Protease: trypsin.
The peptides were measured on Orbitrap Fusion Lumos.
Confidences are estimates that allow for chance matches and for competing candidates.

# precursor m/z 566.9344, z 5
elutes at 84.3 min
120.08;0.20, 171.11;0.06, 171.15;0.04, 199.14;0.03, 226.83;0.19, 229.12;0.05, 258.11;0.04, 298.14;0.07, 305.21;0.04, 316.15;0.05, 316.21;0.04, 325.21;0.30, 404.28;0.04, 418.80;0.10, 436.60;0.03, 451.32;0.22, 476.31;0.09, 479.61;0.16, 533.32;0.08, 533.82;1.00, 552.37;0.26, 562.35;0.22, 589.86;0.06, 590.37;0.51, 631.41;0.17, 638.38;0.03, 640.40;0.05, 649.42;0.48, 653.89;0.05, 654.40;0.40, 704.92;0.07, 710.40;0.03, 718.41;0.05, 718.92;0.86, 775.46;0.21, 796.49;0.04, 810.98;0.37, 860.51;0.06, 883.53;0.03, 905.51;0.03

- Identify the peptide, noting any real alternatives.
  [TMTpro]-VK[TMTpro]DDLQELAVVESFPTK[TMTpro] [99%]

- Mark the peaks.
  {"533.82": "b4 2+", "718.92": "b7 2+", "590.37": "b5 2+", "649.42": "y3", "654.40": "b6 2+", "810.98": "b9 2+", "325.21": "y3 2+", "552.37": "y2", "451.32": "y1", "775.46": "b8 2+", "120.08": "imm. F", "631.41": "y3-H2O", "418.80": "b2 2+", "476.31": "b3 2+", "298.14": "internal-VES-H2O", "860.51": "b10 2+", "171.11": "internal-AV", "229.12": "internal-DL", "316.15": "internal-VES", "404.28": "b1", "316.21": "y3-H2O 2+", "258.11": "internal-QE", "796.49": "y4", "305.21": "intact tag", "171.15": "internal-VV-CO", "710.40": "b7-NH3 2+", "883.53": "y5", "199.14": "internal-VV"}

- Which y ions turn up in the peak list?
  y1, y2, y3, y4 and y5.